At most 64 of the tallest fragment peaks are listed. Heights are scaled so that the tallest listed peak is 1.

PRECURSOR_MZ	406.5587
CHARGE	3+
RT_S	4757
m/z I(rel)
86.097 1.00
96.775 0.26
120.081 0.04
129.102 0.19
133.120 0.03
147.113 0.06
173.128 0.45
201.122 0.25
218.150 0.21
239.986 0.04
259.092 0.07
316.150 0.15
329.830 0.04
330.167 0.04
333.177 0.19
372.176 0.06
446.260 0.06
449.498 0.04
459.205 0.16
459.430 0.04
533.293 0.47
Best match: TVEELISLDAK
Confidence: 0.99
Precursor mass error: -0.7 ppm
Backbone bonds with an ion: 8 of 10
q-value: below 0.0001
Protein match: Manganese-dependent inorganic pyrophosphatase (ppaC, P37487)
Taxon: Bacillus subtilis
Order not shown by the fragments: T1-V2
Peak identities: 86.097 (imm L/I), 533.293 (y5), 173.128 (a2), 201.122 (b2), 218.150 (y2), 129.102 (y1-H2O), 333.177 (y3), 459.205 (b4), 316.150 (y3-NH3), 259.092 (internal EE), 446.260 (y4), 147.113 (y1), 372.176 (internal EEL), 330.167 (b3)

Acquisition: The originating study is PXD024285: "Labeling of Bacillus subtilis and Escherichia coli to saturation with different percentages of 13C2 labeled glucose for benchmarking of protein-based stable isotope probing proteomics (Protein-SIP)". Species listed for the study: Escherichia coli and Bacillus subtilis subsp. subtilis 6051-HGW. Conditions of this sample: strain: ATCC 6051; material: cells; medium: Bacillus minimal medium with glucose; treatment: glucose-2-13C labeling; dose: 0% 13C2 glucose (natural abundance). Cleaved with trypsin. Spectra were acquired by HCD fragmentation; the instrument was Q Exactive Plus.